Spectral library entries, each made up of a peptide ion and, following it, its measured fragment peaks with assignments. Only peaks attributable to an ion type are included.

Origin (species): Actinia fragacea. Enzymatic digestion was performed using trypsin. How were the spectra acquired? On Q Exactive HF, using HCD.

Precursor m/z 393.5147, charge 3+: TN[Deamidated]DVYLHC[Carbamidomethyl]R
110.072 20 immonium H
136.076 72 immonium Y
175.119 32 y1
187.108 20 internal DV-CO
199.072 10 b2-H2O
215.103 9 internal DV
217.082 18 b2
231.062 60 internal N[Deamidated]D
235.144 19 internal VY-CO
236.608 24 y3 2+
263.139 11 internal VY
293.150 14 y4 2+
330.130 28 internal N[Deamidated]DV
335.150 37 y2
374.682 33 y5 2+
424.216 13 y6 2+
455.181 9 y3-NH3
472.209 100 y3
481.729 9 y7 2+
539.243 11 y8 2+
585.293 88 y4
748.355 95 y5
847.424 14 y6
Chance of being right: 0.99